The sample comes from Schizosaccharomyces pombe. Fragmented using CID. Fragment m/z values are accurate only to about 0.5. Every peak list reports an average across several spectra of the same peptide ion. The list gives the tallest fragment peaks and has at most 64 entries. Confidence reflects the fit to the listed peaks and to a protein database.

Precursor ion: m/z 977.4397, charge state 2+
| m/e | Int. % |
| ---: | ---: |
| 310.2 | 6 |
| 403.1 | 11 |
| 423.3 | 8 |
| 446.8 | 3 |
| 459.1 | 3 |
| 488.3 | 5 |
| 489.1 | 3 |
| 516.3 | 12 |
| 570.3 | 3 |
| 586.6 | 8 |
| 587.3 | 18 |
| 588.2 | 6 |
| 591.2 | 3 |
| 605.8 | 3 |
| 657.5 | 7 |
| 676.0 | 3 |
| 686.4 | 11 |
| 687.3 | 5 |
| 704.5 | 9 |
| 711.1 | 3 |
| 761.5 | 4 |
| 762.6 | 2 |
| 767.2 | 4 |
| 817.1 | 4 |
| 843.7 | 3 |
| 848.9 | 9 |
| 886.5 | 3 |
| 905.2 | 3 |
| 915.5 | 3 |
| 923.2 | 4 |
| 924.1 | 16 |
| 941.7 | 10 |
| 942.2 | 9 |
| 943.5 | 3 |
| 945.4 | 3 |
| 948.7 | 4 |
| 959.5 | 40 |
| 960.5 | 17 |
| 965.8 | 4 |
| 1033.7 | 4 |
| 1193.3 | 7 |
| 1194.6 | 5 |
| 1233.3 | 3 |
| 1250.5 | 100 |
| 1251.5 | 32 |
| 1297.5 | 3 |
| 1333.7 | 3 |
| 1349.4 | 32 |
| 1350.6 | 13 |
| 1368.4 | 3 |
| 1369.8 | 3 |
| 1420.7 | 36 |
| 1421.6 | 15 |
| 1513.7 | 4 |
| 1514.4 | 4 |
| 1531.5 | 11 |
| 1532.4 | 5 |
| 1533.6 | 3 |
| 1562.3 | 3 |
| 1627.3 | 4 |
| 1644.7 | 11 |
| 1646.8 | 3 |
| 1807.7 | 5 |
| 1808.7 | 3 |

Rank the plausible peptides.
1. EQYIAVGC(+57.02)M(+15.99)NDAYIYK (prob. 0.99)

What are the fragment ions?
1250.5: y10, 1420.7: y12, 1349.4: y11, 1251.5: y10 13C, 587.3: b5-H2O, 1421.6: y12 13C, 516.3: b4-H2O, 686.4: b6-H2O, 403.1: b3-H2O, 1531.5: b13, 1644.7: b14, 848.9: y14 2+, 704.5: b6, 423.3: y3, 657.5: y5, 310.2: y2, 1532.4: b13 13C, 1807.7: b15, 1513.7: b13-H2O, 761.5: b7, 886.5: y7, 711.1: y12 2+, 1368.4: b12, 1297.5: b11, 1808.7: b15 13C